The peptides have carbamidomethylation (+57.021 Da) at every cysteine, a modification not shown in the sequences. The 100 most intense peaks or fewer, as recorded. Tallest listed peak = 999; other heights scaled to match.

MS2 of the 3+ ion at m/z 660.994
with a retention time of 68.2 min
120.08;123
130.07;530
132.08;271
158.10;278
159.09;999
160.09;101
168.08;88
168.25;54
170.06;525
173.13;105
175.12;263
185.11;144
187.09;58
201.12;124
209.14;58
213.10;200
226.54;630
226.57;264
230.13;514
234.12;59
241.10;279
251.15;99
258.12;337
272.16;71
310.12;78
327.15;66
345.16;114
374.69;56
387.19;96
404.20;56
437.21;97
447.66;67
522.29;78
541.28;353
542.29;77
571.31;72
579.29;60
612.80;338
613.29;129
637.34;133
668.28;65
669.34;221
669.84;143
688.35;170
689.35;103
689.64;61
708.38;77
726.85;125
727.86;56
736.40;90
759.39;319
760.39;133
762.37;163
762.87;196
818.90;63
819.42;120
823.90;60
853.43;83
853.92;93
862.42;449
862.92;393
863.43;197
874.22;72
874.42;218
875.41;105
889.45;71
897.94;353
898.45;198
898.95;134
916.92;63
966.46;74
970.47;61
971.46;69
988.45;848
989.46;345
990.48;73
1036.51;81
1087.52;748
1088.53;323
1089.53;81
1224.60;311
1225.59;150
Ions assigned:
- imm. F, 120.08
- imm. W, 159.09
- imm. W M+1, 160.09
- internal SL-CO, 173.13
- y1+, 175.12
- internal SL, 201.12
- a2+, 230.13
- y4-NH3++, 234.12
- internal LH, 251.15
- b2+, 258.12
- internal ASL, 272.16
- b3-H2O+, 327.15
- b3+, 345.16
- internal SLAD, 387.19
- internal ADLH, 437.21
- y5+, 541.28
- y5+ M+1, 542.29
- y11++, 612.80
- y12++, 669.34
- y12++ M+1, 669.84
- y6+, 688.35
- y6+ M+1, 689.35
- y13++, 726.85
- y7+, 759.39
- y7+ M+1, 760.39
- y14++, 762.37
- y14++ M+1, 762.87
- y15++, 818.90
- y16-H2O++, 853.43
- y16-NH3++, 853.92
- y16++, 862.42
- y16++ M+1, 862.92
- y16++ M+2, 863.43
- y8+, 874.42
- y17++, 897.94
- y9-H2O+, 970.47
- y9+, 988.45
- y9+ M+1, 989.46
- y10+, 1087.52
- y10+ M+1, 1088.53
- y10+ M+2, 1089.53
- y11+, 1224.60
First choice: WASLADLHVNDAFGTAHR [99%]
Chemical formula: C88H129N27O26 | Order taken from the database: G14-H17

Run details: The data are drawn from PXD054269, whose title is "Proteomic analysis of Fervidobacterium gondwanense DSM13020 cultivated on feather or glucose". Species of origin: Fervidobacterium gondwanense DSM 13020. Conditions of this sample: strain: DSM 13020; genome: CP126501. Proteins were proteolysed with trypsin. Note that the instrument was Orbitrap Exploris 480.